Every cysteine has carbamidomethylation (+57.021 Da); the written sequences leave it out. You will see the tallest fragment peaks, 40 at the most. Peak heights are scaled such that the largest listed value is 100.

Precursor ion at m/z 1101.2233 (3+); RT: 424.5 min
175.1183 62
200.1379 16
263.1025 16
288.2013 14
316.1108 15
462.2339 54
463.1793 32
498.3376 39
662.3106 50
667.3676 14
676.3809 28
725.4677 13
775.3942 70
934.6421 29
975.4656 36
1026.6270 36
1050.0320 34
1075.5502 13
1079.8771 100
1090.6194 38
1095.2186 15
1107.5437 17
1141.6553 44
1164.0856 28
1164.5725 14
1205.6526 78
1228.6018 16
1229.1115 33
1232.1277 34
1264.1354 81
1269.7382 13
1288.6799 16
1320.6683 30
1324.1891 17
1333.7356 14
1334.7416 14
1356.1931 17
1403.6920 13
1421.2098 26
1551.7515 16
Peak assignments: y1 (175.1183) | y2 (288.2013) | y5 (676.3809) | y9 (1090.6194) | y10 (1205.6526) | y11 (1333.7356) | y11^2 (667.3676) | y18^2 (1050.0320) | y19^2 (1107.5437) | y20^2 (1164.0856) | y21^2 (1228.6018) | y22^2 (1264.1354) | y23^2 (1320.6683) | y24^2 (1356.1931) | y27^2 (1551.7515) | b2 (200.1379) | b4 (462.2339) | b6 (662.3106) | b7 (775.3942) | b9 (975.4656) | b13 (1403.6920) | y6-CH4SO (725.4677) | y9-CH4SO (1026.6270) | y10-CH4SO (1141.6553) | y11-CH4SO (1269.7382) | y19-CH4SO^2 (1075.5502) | y22-CH4SO^2 (1232.1277) | y24-CH4SO^2 (1324.1891) | precursor-CH4SO^3 (1079.8771) | precursor-H2O^3 (1095.2186) | int FD (263.1025) | int DEA (316.1108) | int AFDE (463.1793) | y21^2 isotope (1229.1115) | y11 isotope (1334.7416)
Best match: KAFDEAIAELDSLAEDSYKDSTLIM[+15.9949]QLLR (prob. 98%)
Modified residues: oxidation on M25
Elemental formula: C144H233N35O51S
Calculated mass: 3300.6435 Da
Error: +1.4 ppm
Intensity explained: 90%
Backbone bonds with an ion: 16 of 28
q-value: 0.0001
Source protein: 14-3-3 protein epsilon (TRIADDRAFT_63383, B3S6H3)
Location: 197-225
Order taken from the database: K1-A2, F3-D4, S12-L13, A14-Y18, S21-I24, M25-L27

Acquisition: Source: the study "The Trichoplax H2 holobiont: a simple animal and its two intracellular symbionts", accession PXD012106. Species of origin: Trichoplax sp. H2. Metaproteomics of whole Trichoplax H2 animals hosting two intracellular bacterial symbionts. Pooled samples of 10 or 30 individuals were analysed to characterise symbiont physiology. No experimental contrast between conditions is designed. Sample details: material: whole animals. Proteins were subjected to digestion with trypsin. Mass spectrometer: Q Exactive. Fragmentation method: HCD.